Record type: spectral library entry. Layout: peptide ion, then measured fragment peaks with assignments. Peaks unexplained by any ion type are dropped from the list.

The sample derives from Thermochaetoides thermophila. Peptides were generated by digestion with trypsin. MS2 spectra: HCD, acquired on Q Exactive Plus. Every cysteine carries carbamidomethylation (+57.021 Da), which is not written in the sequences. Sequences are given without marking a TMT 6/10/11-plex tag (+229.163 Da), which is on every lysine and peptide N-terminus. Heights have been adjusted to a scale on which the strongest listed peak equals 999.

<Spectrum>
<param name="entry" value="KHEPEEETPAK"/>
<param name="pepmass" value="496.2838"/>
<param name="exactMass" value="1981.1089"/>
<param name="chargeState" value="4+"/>
<MZ>544.364 669.357 447.312 272.686 604.836 427.267 376.275 540.315 230.169 710.876 403.559 719.880 362.746 853.527 360.546 110.071 317.531 141.102 102.055 645.413 446.572 356.144 475.794 169.097</MZ>
<i>999 679 597 583 555 473 447 434 194 180 119 118 109 100 98 92 76 64 58 54 52 51 46 42</i>
<ann>"y3" "b7(2+)" "y2" "y3(2+)" "b6(2+)" "b3(2+)" "y1" "b5(2+)" "intact tag" "b8-H2O(2+)" "b6(3+)" "b8(2+)" "b2(2+)" "b3" "b5(3+)" "imm. H" "b4(3+)" "internal-PA-CO" "imm. E" "y4" "b7(3+)" "internal-EPE" "b4(2+)" "internal-PA"</ann>
</Spectrum>
Probability correct: 99%

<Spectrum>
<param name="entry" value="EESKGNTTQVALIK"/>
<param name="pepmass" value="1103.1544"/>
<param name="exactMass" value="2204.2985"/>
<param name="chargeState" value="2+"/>
<MZ>1094.647 376.274 802.439 230.170 858.979 673.478 602.442 1094.148 489.358 767.419 766.918 717.384 1716.956 916.025 1603.854 1433.754 1273.758 924.049 915.522 1532.824 932.544 1305.699 989.569 488.254</MZ>
<i>999 863 775 749 586 494 421 410 392 375 361 354 292 282 235 233 209 209 194 185 162 159 141 140</i>
<ann>"prec-NH3(2+)" "y1" "b11(2+)" "intact tag" "b12(2+)" "y4" "y3" "prec-H2O(2+)" "y2" "b10(2+)+i" "b10(2+)" "b9(2+)" "b12" "b13(2+)+i" "b11" "b9" "y10" "y13(2+)" "b13(2+)" "b10" "b4" "b8" "b5" "b2"</ann>
</Spectrum>
Probability correct: 99%